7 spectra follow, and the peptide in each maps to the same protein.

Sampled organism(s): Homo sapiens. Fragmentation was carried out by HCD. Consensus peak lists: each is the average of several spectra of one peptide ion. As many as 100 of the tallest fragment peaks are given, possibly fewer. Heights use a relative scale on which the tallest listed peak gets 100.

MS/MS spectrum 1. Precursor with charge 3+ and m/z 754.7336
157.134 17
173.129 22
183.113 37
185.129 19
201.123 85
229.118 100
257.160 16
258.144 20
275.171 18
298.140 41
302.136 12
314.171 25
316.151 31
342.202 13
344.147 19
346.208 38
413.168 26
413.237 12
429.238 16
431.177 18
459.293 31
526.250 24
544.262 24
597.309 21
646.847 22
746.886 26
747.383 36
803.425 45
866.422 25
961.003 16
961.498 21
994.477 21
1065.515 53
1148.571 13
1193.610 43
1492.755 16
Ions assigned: 157.13 int IA-CO, 185.13 int IA, 201.12 a2+, 229.12 b2+, 257.16 y2-H2O+, 258.14 y2-NH3+, 275.17 y2+, 298.14 int LDS-H2O, 314.17 int IAE, 316.15 int LDS, 342.20 b3+, 344.15 int DLD, 346.21 y3+, 413.24 int IAEV, 429.24 int LDSI, 431.18 int DLDS, 459.29 y4+, 526.25 b5-H2O+, 544.26 b5+, 597.31 y10++, 646.85 y11++, 746.89 y13++, 747.38 y13++ isotope, 803.43 y14++, 866.42 y7+, 961.00 y17++, 961.50 y17++ isotope, 994.48 y8+, 1065.52 y9+, 1193.61 y10+, 1492.76 y13+
Peptide call: LDLDSIIAEVKAQYEDIAQK
Confidence: 99%

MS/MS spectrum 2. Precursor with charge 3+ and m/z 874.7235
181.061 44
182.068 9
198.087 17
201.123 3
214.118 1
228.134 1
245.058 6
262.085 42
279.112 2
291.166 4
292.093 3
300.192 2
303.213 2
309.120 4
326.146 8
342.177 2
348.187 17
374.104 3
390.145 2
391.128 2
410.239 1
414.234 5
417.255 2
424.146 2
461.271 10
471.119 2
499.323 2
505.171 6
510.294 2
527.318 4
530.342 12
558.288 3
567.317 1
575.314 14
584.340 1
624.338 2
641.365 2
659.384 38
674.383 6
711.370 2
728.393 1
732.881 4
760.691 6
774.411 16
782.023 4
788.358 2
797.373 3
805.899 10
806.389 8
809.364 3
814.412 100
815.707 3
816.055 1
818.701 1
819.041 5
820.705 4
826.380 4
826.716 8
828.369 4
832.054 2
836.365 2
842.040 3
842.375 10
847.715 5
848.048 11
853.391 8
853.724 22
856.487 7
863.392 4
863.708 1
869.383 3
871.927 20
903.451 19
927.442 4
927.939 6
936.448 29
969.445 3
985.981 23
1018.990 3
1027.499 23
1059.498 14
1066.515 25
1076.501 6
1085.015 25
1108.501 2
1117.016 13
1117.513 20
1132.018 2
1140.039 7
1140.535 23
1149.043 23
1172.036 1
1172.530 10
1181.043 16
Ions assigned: 198.09 b2-CH4SO+, 228.13 int IN, 245.06 b2-NH3+, 262.09 b2+, 303.21 y2+, 326.15 b3-CH4SO+, 390.15 b3+, 391.13 int M[+15.9949]QD, 417.26 y3+, 505.17 b4+, 530.34 y4+, 659.38 y5+, 732.88 y11++, 774.41 y6+, 805.90 y12-NH3++, 806.39 y12-NH3++ isotope, 814.41 y12++, 853.39 parent-CH4SO+++, 853.72 parent-CH4SO+++ isotope, 871.93 y13++, 903.45 y7+, 927.44 y14-H2O++, 927.94 y14-NH3++, 936.45 y14++, 985.98 y15++, 1027.50 y16-CH4SO++, 1059.50 y16++, 1066.52 y8+, 1085.02 y17-CH4SO++, 1108.50 y17-NH3++, 1117.02 y17++, 1117.51 y17++ isotope, 1149.04 y18-CH4SO++, 1172.04 y18-H2O++, 1172.53 y18-NH3++, 1181.04 y18++
Peptide call: NM[+15.9949]QDM[+15.9949]VEDYRNKYEDEINKR
Confidence: 99%

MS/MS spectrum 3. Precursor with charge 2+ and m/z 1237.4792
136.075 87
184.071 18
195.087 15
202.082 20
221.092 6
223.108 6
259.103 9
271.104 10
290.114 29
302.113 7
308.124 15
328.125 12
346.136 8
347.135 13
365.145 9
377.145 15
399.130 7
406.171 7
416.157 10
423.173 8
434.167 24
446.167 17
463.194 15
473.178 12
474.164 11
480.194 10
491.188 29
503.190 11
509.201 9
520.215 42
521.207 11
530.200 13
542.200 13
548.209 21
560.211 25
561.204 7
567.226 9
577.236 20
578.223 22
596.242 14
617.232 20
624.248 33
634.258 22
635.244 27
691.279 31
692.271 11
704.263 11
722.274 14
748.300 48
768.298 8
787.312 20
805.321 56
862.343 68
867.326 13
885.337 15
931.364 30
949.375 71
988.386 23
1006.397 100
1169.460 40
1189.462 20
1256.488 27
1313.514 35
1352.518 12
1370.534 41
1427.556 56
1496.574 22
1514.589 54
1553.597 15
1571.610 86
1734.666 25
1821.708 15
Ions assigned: 136.08 imm Y, 184.07 int GSG-H2O, 195.09 int GH, 202.08 int GSG, 221.09 y2-H2O+, 259.10 int GSGG, 290.11 b3-H2O+, 308.12 b3+, 347.14 b4-H2O+, 365.15 b4+, 434.17 b5-H2O+, 491.19 b6-H2O+, 509.20 b6+, 520.22 y5+, 548.21 b7-H2O+, 577.24 y6+, 634.26 y7+, 635.24 b8-H2O+, 691.28 y8+, 692.27 y8+ isotope, 722.27 b9-H2O+, 748.30 y9+, 787.31 y10-H2O+, 805.32 y10+, 862.34 y11+, 885.34 b10-H2O+, 931.36 y12-H2O+, 949.38 y12+, 988.39 y13-H2O+, 1006.40 y13+, 1169.46 y14+, 1256.49 y15+, 1313.51 y16+, 1352.52 y17-H2O+, 1370.53 y17+, 1427.56 y18+, 1496.57 y19-H2O+, 1514.59 y19+, 1553.60 y20-H2O+, 1571.61 y20+, 1734.67 y21+, 1821.71 y22+
Peptide call: GSYGSGGSSYGSGGGSYGSGGGGGGHGSYG
Confidence: 98%

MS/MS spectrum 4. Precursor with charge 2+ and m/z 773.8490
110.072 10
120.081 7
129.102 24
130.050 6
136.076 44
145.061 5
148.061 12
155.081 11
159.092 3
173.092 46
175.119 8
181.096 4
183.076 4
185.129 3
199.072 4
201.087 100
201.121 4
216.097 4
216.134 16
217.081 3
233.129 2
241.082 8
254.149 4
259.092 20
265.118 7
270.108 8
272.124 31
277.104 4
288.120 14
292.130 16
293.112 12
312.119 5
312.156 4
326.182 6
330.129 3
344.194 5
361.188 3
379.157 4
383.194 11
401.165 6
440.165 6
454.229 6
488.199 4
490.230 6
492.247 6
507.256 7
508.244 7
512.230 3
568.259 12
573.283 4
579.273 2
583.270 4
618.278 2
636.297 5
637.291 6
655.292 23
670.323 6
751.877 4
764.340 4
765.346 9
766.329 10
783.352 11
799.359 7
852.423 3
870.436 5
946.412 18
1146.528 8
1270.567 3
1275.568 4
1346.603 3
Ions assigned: 130.05 y1-H2O+, 136.08 imm Y, 148.06 y1+, 173.09 a2+, 183.08 b2-H2O+, 199.07 int ES-H2O, 201.09 b2+, 201.12 int SL, 216.10 int QS, 216.13 int SK, 217.08 int ES, 259.09 y2-H2O+, 265.12 int YE-CO, 270.11 int AES-H2O, 272.12 b3+, 277.10 y2+, 288.12 int AES, 292.13 int YQ, 293.11 int YE, 312.12 int EAE-H2O, 326.18 int QSK-H2O, 330.13 int EAE, 344.19 int QSK, 379.16 int YQS, 401.17 b4+, 440.17 y3+, 488.20 b5+, 492.25 int SLYQ, 507.26 int YQSK, 508.24 int SKYE, 568.26 y4+, 583.27 b6-H2O+, 637.29 y5-H2O+, 655.29 y5+, 764.34 b7+, 766.33 y6-NH3+, 783.35 y6+, 946.41 y7+, 1146.53 y9+, 1275.57 y10+, 1346.60 y11+
Peptide call: AEAESLYQSKYEE
Confidence: 99%

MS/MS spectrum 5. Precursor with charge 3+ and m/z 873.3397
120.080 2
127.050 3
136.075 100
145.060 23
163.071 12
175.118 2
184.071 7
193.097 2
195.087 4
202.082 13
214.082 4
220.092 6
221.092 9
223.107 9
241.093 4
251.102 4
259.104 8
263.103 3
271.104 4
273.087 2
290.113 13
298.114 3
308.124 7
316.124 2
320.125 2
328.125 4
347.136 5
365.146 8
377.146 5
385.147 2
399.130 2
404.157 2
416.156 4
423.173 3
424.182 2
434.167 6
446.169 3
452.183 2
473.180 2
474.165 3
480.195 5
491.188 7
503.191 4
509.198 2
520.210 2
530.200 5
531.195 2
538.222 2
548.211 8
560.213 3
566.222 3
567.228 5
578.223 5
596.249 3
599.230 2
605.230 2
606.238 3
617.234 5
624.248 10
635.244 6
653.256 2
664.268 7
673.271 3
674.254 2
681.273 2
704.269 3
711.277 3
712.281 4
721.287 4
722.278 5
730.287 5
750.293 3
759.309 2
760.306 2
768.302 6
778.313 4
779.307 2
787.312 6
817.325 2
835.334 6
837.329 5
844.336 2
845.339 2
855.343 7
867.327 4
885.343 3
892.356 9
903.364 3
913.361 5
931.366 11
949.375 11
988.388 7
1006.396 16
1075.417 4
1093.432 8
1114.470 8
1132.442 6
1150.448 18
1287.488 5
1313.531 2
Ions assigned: 127.05 b2-H2O+, 136.08 imm Y, 145.06 b2+, 163.07 y2+, 193.10 int YG-CO, 195.09 int GH, 202.08 y3-H2O+, 220.09 y3+, 221.09 int YG, 223.11 int SY-CO, 251.10 int SY, 259.10 int GSGG, 290.11 b3-H2O+, 308.12 b3+, 347.14 b4-H2O+, 365.15 b4+, 424.18 a5+, 434.17 b5-H2O+, 452.18 b5+, 491.19 b6-H2O+, 509.20 b6+, 538.22 y14-H2O++, 548.21 b7-H2O+, 566.22 b7+, 635.24 b8-H2O+, 653.26 b8+, 664.27 y7+, 721.29 y8+, 722.28 b9-H2O+, 760.31 y9-H2O+, 778.31 y9+, 779.31 y9+ isotope, 817.33 y10-H2O+, 835.33 y10+, 867.33 parent-H2O+++, 885.34 b10-H2O+, 892.36 y11+, 931.37 y12-H2O+, 949.38 y12+, 988.39 y13-H2O+, 1006.40 y13+, 1075.42 y14-H2O+, 1093.43 y14+, 1132.44 y15-H2O+, 1150.45 y15+, 1287.49 b16-H2O+, 1313.53 y16+
Peptide call: GSYGSGGSSYGSGGGSYGSGGGGGGHGSYGSG
Confidence: 99%

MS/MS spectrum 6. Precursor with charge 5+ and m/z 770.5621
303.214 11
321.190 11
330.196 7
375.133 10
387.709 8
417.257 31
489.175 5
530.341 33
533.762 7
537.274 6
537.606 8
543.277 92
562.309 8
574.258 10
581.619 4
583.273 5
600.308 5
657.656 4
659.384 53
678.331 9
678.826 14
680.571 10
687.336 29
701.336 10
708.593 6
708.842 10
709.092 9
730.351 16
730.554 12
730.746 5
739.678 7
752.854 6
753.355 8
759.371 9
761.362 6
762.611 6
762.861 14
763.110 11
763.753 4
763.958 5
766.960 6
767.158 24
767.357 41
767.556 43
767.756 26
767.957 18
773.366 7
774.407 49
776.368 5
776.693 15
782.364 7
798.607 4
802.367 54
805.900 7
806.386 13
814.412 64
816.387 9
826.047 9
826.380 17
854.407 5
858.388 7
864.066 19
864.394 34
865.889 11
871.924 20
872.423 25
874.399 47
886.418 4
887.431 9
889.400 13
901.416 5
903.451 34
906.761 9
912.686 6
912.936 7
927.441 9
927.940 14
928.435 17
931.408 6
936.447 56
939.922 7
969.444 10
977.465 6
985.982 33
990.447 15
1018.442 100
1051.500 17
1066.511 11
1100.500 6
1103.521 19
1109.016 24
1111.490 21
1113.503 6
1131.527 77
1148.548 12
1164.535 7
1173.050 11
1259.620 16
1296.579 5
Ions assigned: 303.21 y2+, 321.19 y5-H2O++, 330.20 y5++, 375.13 int MQD, 387.71 y6++, 417.26 y3+, 489.18 int NMQD, 530.34 y4+, 533.76 y8++, 543.28 y12+++, 562.31 int YRNK, 574.26 b5+, 581.62 y13+++, 583.27 b15+++, 657.66 y15+++, 659.38 y5+, 678.33 b12-H2O++, 678.83 b12-NH3++, 687.34 b6+, 701.34 y16+++, 739.68 y17+++, 752.85 b13++, 753.36 b13++ isotope, 766.96 parent-H2O^5, 767.16 parent-NH3^5, 767.36 parent-NH3^5 isotope, 767.56 parent-NH3^5 2nd isotope, 767.76 parent-NH3^5 3rd isotope, 774.41 y6+, 782.36 y18+++, 802.37 b7+, 805.90 y12-NH3++, 814.41 y12++, 826.05 y19+++, 826.38 y19+++ isotope, 864.07 y20+++, 864.39 y20+++ isotope, 865.89 b15-NH3++, 871.92 y13++, 872.42 y13++ isotope, 874.40 b15++, 886.42 y7-NH3+, 889.40 b8+, 903.45 y7+, 906.76 y21+++, 927.44 y14-H2O++, 927.94 y14-NH3++, 928.44 b23+++, 931.41 b16-NH3++, 936.45 y14++, 939.92 b16++, 977.47 y15-NH3++, 985.98 y15++, 990.45 a9+, 1018.44 b9+, 1051.50 y16++, 1066.51 y8+, 1100.50 y17-NH3++, 1103.52 a10+, 1109.02 y17++, 1111.49 b19++, 1131.53 b10+, 1164.54 y18-NH3++, 1173.05 y18++, 1259.62 b11+
Peptide call: SDQSRLDSELKNMQDMVEDYRNKYEDEINKR
Confidence: 99%

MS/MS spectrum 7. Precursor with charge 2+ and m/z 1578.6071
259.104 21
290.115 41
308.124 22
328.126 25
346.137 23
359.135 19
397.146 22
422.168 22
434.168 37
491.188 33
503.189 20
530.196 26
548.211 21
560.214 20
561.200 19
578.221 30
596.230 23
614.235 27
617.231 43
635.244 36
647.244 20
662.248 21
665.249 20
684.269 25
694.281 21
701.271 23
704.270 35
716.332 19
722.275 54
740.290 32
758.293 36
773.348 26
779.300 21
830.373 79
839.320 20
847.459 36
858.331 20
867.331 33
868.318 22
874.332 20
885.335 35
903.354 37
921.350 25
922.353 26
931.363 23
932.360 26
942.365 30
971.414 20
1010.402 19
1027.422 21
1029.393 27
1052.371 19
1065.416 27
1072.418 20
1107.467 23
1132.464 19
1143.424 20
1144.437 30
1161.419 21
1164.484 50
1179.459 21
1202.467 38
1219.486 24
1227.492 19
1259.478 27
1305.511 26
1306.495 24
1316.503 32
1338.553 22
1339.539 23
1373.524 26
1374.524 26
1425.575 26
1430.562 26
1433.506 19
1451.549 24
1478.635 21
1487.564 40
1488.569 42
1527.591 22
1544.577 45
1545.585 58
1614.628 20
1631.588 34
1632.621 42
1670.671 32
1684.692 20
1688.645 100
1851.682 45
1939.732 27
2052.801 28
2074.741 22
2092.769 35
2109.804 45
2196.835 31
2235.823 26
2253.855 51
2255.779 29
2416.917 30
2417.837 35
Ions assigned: 259.10 int GSGG, 290.12 b3-H2O+, 308.12 b3+, 434.17 b5-H2O+, 491.19 b6-H2O+, 548.21 b7-H2O+, 596.23 y7-H2O+, 614.24 y7+, 635.24 b8-H2O+, 701.27 y8+, 722.28 b9-H2O+, 740.29 b9+, 758.29 y9+, 885.34 b10-H2O+, 903.35 b10+, 921.35 y10+, 922.35 y10+ isotope, 942.37 b11-H2O+, 1029.39 b12-H2O+, 1065.42 y12+, 1143.42 b14-H2O+, 1161.42 b14+, 1202.47 y13+, 1219.49 b30-H2O++, 1259.48 y14+, 1305.51 b16+, 1306.50 b16+ isotope, 1316.50 y15+, 1373.52 y16+, 1374.52 y16+ isotope, 1430.56 y17+, 1487.56 y18+, 1488.57 y18+ isotope, 1544.58 y19+, 1545.59 y19+ isotope, 1631.59 y20+, 1670.67 y21-H2O+, 1688.65 y21+, 1851.68 y22+, 2052.80 y25+, 2109.80 y26+, 2196.84 y27+, 2235.82 b28+, 2253.86 y28+, 2416.92 y29+
Peptide call: GSYGSGGSSYGSGGGSYGSGGGGGGHGSYGSGSSSGGY
Confidence: 99%

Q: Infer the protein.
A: Keratin, type II cytoskeletal 1 (KRT1, P04264).

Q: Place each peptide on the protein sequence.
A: SDQSRLDSELKNMQDMVEDYRNKYEDEINKR (247-277), NMQDMVEDYRNKYEDEINKR (258-277), LDLDSIIAEVKAQYEDIAQK (345-364), AEAESLYQSKYEE (367-379), GSYGSGGSSYGSGGGSYGSGGGGGGHGSYG (550-579), GSYGSGGSSYGSGGGSYGSGGGGGGHGSYGSG (550-581), GSYGSGGSSYGSGGGSYGSGGGGGGHGSYGSGSSSGGY (550-587).

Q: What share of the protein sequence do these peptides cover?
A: 16% of the protein: 102 of 644 residues.